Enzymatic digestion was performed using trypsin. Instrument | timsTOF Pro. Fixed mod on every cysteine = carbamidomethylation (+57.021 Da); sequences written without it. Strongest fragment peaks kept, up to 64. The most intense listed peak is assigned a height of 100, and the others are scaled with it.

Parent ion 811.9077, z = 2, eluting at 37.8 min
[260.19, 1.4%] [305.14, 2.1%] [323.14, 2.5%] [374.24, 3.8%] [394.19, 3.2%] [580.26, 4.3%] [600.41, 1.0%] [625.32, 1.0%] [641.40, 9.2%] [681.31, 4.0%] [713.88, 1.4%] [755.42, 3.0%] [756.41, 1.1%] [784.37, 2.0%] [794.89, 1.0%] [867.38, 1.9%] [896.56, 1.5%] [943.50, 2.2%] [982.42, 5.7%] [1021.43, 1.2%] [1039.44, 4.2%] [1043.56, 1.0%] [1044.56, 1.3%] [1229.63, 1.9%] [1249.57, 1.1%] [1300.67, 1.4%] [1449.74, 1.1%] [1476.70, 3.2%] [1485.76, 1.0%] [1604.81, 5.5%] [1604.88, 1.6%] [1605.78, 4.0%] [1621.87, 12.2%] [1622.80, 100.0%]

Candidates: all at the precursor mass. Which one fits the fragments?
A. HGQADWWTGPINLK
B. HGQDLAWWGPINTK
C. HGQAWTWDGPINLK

Option C, HGQAWTWDGPINLK. Series b and y, matched ions: 12 for A, 4 for B and 17 for C.

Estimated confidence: firm
Identified fragments: 260.19: y2, 305.14: b3-H2O, 323.14: b3, 374.24: y3, 394.19: b4, 580.26: b5, 641.40: y6, 681.31: b6, 756.41: y7, 867.38: b7, 982.42: b8, 1021.43: b9-H2O, 1039.44: b9, 1043.56: y9, 1044.56: y9 M+1, 1229.63: y10, 1249.57: b11, 1300.67: y11, 1476.70: b13, 1485.76: y13, 1622.80: precursor